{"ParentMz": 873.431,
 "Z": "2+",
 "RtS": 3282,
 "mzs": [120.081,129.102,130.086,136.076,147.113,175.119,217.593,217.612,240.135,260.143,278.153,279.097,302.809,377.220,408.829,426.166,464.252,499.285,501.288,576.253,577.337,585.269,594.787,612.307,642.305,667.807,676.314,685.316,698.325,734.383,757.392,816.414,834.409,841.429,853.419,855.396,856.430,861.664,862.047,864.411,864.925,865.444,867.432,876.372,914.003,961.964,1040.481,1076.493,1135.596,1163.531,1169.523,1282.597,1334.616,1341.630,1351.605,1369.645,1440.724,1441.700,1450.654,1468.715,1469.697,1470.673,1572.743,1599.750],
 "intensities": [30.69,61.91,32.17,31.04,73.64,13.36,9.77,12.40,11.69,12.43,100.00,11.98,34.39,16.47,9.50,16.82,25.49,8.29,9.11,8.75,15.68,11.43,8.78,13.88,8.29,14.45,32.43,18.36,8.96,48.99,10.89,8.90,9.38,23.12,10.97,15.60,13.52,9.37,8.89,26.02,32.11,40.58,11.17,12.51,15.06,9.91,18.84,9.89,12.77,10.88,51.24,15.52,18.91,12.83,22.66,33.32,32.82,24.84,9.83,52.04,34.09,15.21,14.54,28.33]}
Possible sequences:
1) YDFVARNSSELSVMK (0.99)
PTMs: none
Theoretical neutral mass: 1744.8454 Da
Explained intensity: 60%
Bond coverage: 8 of 14
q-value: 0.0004
Protein: Epidermal growth factor receptor kinase substrate 8 (Eps8, Q08509)
Position in protein: 539-553
Neutral mass: 1744.847 Da
Order taken from the database: Y1-D2, V4-S9
Ions assigned: y1 +K at 147.113 | y2 +M at 278.153 | y3 +V at 377.220 | y4 +S at 464.252 | y5 +L at 577.337 | y13 2+ at 734.383 | b2 +YD at 279.097 | b3 +F at 426.166 | b9 at 1040.481 | b10 +E at 1169.523 | b10 2+ at 585.269 | b11 +L at 1282.597 | b12 +S at 1369.645 | b12 2+ at 685.316 | b13 +V at 1468.715 | b14 +M at 1599.750 | y1-H2O at 129.102 | y1-NH3 at 130.086 | y2-H2O at 260.143 | b10-H2O 2+ at 576.253 | b12-H2O at 1351.605 | b12-H2O 2+ at 676.314 | precursor-H2O 2+ at 864.411 | precursor-NH3 2+ at 864.925 | immonium F at 120.081 | immonium Y at 136.076

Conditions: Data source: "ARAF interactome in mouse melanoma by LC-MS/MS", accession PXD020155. Organism of origin: Mus musculus. Digested with trypsin. Mass spectrometer Q Exactive HF-X, fragmentation HCD.